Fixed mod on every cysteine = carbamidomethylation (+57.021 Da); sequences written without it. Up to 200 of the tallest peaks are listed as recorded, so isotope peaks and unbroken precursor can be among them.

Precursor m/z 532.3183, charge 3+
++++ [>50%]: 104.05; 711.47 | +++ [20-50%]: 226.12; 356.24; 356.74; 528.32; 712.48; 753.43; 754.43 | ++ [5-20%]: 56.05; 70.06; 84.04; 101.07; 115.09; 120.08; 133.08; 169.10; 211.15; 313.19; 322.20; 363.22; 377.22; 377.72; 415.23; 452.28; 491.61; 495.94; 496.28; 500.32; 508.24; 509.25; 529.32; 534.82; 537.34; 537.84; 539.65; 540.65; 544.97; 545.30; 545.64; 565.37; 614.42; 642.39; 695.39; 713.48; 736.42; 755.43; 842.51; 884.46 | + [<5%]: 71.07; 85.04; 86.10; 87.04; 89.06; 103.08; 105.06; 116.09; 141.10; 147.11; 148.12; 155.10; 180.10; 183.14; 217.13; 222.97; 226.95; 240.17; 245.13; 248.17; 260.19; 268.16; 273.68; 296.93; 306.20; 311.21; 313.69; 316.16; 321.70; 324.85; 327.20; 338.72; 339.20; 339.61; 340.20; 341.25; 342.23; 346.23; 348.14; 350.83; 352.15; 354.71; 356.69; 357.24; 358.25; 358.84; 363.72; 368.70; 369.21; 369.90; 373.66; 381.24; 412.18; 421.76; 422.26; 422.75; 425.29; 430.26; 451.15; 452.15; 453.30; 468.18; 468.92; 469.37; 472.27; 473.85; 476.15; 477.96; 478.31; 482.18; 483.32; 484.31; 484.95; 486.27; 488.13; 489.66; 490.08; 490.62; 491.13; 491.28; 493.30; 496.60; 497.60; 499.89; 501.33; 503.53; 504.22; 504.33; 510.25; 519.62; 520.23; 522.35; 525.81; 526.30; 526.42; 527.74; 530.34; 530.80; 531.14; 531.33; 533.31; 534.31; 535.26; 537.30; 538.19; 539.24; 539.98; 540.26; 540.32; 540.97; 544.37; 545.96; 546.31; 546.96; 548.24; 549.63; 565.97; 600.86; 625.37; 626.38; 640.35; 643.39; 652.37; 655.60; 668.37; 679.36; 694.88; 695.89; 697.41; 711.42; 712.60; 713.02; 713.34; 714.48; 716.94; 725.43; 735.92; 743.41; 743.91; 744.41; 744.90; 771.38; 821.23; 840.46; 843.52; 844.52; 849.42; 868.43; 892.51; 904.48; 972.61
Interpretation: FPAVLPQMPLQLIK (prob. 99%)
Modifications: none
Molecular formula: C77H127N17O17S
Matched intensity: 51%
Bonds covered: 10 of 13
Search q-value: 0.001
Order not fixed by the main ion series: F1-P2, L10-L12
Assigned peaks:
* 70.06 = imm P
* 71.07 = imm P isotope
* 84.04 = imm Q-17
* 86.10 = imm L/I
* 101.07 = imm Q
* 104.05 = imm M
* 105.06 = imm M isotope
* 120.08 = imm F
* 141.10 = PA-28 internal
* 147.11 = y1
* 169.10 = PA internal
* 217.13 = a2
* 226.12 = PQ internal
* 245.13 = b2
* 260.19 = y2
* 268.16 = PAV internal
* 316.16 = b3
* 356.24 = y6^2
* 356.74 = y6^2 isotope
* 357.24 = y6^2 2nd isotope
* 381.24 = PAVL internal
* 415.23 = b4
* 421.76 = y7^2
* 452.28 = PLQL internal
* 483.32 = y4-18
* 484.31 = y4-17
* 500.32 = a5
* 525.81 = y9-17^2
* 528.32 = b5
* 529.32 = b5 isotope
* 534.31 = y9^2
* 565.37 = PLQLI internal
* 614.42 = y5
* 625.37 = b6
* 711.47 = y6
* 712.48 = y6 isotope
* 725.43 = a7
* 753.43 = b7
* 754.43 = b7 isotope
* 755.43 = b7 2nd isotope
* 842.51 = y7
* 843.52 = y7 isotope
* 844.52 = y7 2nd isotope
* 884.46 = b8

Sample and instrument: Proteins were cut into peptides with trypsin. Fragmentation by CID.